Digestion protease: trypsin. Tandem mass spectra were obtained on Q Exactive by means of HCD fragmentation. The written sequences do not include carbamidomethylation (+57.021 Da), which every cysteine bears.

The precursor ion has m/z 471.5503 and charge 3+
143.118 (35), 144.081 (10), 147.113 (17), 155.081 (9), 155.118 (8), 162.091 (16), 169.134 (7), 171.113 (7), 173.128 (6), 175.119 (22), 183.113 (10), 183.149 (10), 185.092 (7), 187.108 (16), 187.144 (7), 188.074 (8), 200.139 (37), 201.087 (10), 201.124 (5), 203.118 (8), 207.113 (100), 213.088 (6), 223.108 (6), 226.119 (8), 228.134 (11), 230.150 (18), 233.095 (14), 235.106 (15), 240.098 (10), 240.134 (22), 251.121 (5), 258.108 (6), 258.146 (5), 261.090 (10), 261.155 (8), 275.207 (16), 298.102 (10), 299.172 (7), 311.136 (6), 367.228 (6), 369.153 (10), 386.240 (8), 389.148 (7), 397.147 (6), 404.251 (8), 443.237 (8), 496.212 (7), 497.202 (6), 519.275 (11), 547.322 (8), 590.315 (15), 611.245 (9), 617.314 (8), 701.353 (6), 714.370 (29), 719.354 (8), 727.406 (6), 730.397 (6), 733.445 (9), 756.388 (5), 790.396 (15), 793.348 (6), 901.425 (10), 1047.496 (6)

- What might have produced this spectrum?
  SFMEQAEADEKK
Confidence: 99%

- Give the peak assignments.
  y1 147.11
a2 207.11
b2 235.11
y2 275.21
y3-H2O 386.24
internal-MEQ 389.15
y3 404.25
y4 519.28
y5 590.32
y6-H2O 701.35
y6 719.35
y7 790.40
y8-NH3 901.43
y9 1047.50

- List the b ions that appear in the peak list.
  b2.

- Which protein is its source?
  ATP synthase subunit K, mitochondrial (MMYC01_204931, A0A175W0K3), residues 59 to 70.

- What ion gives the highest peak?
  At m/z 207.113 the ion is a2, which denotes the first 2 residues (SF), charge 1+, minus CO.